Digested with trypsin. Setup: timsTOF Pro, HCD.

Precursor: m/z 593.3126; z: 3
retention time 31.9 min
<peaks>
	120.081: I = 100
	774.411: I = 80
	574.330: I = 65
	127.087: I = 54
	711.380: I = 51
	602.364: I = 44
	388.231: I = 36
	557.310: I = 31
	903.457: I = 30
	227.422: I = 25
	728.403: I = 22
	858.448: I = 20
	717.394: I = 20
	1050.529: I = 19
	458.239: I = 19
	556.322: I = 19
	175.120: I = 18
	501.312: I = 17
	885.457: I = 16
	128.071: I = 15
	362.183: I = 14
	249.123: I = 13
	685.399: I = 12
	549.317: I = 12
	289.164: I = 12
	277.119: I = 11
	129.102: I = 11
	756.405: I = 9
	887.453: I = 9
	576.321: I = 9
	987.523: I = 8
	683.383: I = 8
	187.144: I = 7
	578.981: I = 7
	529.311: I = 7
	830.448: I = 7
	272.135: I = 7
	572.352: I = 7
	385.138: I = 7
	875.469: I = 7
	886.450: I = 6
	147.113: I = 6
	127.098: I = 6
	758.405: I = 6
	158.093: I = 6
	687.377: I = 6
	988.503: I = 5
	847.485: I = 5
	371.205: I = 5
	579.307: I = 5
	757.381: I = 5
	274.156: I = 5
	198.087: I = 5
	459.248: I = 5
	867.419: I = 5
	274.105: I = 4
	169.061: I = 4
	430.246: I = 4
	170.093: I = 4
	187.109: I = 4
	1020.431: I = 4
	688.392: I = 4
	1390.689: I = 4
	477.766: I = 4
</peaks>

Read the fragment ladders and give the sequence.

The precursor ion at m/z 593.3126 carries charge 3+, so its neutral mass is 1776.916 Da.

From a start of water plus a proton (19.018), the y ions read from the C-terminal end:
y1 175.120: +156.102 = R
y2 289.164: +114.044 = N
y3 388.231: +99.067 = V
y4 501.312: +113.081 = L/I
y5 602.364: +101.052 = T
y6 717.394: +115.030 = D
y7 774.411: +57.017 = G
y8 903.457: +129.046 = E
y9 1050.529: +147.072 = F
From: last y ion; to: whole peptide (MH+); difference: 727.39 = a stretch that the mass alone does not identify

b series, read from the N-terminus, beginning at a proton (1.007):
b ion 458.239: +457.232 = a stretch that the mass alone does not identify
b ion 557.310: +99.071 = V
b ion 728.403: +171.093 = K(+43.01)
b ion 875.469: +147.066 = F
b ion 1390.689: +515.220 = a stretch that the mass alone does not identify
Delta mass, final b ion to full peptide (MH+ minus water): 369.22 = a stretch that the mass alone does not identify

Sequence with mass gaps: {457.232}VK(carb)FEGDTLVNR. Mass does not tell L from I, so L stands for either.

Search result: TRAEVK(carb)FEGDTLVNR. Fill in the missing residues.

TRAE weighs 457.228, for the gap of 457.232.
Its calculated mass is 1776.912 Da, and the precursor gives 1776.916.

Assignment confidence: 90%
Peak labels: 175.120 y1 | 289.164 y2 | 388.231 y3 | 501.312 y4 | 602.364 y5 | 717.394 y6 | 774.411 y7 | 903.457 y8 | 1050.529 y9 | 458.239 b4 | 557.310 b5 | 728.403 b6 | 875.469 b7 | 1390.689 b12 | 158.093 y1-NH3 | 272.135 y2-NH3 | 371.205 y3-NH3 | 756.405 y7-H2O | 757.381 y7-NH3 | 885.457 y8-H2O | 711.380 b6-NH3 | 858.448 b7-NH3 | 430.246 a4 | 529.311 a5 | 847.485 a7 | 249.123 FE-CO internal | 274.105 GDT internal | 277.119 FE internal | 120.081 imm F